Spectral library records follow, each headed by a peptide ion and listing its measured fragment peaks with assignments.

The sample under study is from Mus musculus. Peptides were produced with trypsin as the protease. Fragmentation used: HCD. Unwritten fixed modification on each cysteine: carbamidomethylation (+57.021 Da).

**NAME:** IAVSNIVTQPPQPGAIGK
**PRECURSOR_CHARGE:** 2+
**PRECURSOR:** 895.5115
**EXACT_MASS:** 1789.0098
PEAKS
129.1025	74 y1-H2O
136.0756	131
147.1128	53 y1
159.0917	55
175.1191	62
185.1285	84 b2
202.0826	40 int. SN
204.1343	71 y2
226.1183	44 int. QP
272.1725	41
284.1968	43 b3
315.1669	67 int. SNI
317.2189	43 y3
323.1717	57 int. QPP
414.2336	77 int. VSNI
467.2616	37 b5-H2O
468.2477	54 b5-NH3
485.2718	119 b5
499.2885	36
542.3299	306 y6
548.2854	43 int. PPQPGA
553.3381	38
581.3326	72 b6-NH3
584.3442	46
598.3568	115 b6
661.3666	72
736.4005	36
763.4042	43
767.4478	59 y8
810.9205	37
854.4324	44
864.4937	1000 y9
877.4207	67
878.4189	71
886.4370	66
886.9230	56
926.5454	42
975.5248	77 y10-NH3
1093.6018	159 y11
1192.6700	176 y12
//
Posterior probability: 99%